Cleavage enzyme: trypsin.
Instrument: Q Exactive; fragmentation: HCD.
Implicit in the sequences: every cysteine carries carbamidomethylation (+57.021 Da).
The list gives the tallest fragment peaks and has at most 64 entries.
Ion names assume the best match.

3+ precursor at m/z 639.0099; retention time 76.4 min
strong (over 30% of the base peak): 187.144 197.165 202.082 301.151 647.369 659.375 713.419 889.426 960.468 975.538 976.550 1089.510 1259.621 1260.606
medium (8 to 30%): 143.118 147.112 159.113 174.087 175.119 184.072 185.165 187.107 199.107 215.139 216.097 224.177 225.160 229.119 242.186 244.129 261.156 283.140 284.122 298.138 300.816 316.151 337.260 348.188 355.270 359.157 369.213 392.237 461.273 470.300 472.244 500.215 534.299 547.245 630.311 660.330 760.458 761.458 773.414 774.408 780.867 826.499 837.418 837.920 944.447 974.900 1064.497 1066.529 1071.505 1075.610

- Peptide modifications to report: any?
  No reportable modification.

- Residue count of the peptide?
  It has 17 residues.

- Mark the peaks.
  1089.510: y9, 713.419: b7, 960.468: y8, 889.426: y7, 1259.621: y11, 659.375: y5, 774.408: y6, 826.499: b8, 147.112: y1, 261.156: y2, 242.186: b2, 244.129: y2-NH3, 837.920: y15 2+ M+1, 630.311: y11 2+, 316.151: LDS internal, 1071.505: y9-H2O, 837.418: y15 2+, 225.160: b2-NH3, 224.177: b2-H2O, 298.138: LDS-H2O internal, 337.260: b3-H2O, 355.270: b3, 359.157: DSVG internal, 780.867: y14 2+, 470.300: b4

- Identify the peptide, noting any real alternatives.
  KILDSVGIEADDERLNK
Confidence: 0.99
Probable co-eluting peptide: NSVSQISVLSGGK (2+, m/z 638.35): 202.082: b2, 301.151: b3, 348.188: y4, 461.273: y5, 647.369: y7, 760.458: y8, 975.538: y10